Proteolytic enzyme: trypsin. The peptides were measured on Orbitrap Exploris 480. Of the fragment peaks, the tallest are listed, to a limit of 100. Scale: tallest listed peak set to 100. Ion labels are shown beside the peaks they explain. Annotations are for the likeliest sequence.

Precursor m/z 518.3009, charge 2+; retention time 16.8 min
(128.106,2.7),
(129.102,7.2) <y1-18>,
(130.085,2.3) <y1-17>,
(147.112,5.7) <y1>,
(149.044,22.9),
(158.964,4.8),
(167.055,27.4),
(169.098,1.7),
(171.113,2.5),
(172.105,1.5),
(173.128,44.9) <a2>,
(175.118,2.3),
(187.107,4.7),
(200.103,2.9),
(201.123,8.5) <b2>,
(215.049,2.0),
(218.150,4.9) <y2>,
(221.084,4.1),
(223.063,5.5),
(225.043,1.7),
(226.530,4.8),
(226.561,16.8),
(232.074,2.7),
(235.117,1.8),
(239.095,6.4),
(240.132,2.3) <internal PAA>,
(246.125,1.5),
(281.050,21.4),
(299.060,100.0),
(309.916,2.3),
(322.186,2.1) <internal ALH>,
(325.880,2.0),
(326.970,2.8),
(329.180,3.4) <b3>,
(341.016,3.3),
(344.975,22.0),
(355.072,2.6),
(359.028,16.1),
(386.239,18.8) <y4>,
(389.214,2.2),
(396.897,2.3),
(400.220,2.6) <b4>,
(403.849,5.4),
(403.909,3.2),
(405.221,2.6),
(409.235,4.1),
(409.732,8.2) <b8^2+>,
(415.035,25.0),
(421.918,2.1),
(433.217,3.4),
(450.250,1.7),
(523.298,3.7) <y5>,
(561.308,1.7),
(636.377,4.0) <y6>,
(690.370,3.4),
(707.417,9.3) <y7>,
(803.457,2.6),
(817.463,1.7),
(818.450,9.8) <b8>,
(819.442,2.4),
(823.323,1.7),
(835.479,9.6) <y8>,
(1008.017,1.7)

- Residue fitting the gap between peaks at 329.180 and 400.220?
  The two peaks differ by 71.040; this matches alanine (A), residue mass 71.037.

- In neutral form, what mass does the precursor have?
  Take the m/z, subtract 1.00728, multiply what remains by 2, and you get 1034.587 Da.

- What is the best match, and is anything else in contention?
  SIQALHPAAK
Estimated confidence: 99%

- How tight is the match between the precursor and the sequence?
  The mass error is 0.0 ppm, as the calculated m/z is 518.3009.

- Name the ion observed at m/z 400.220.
  m/z 400.220, ion b4, the first 4 residues (SIQA), charge 1+.

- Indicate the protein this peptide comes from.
  T-complex protein 1 subunit delta (DAEQUDRAFT_724274, A0A165RZ13, Daedalea quercina), residues 75 to 84; it is shared, with other genes numbering 1.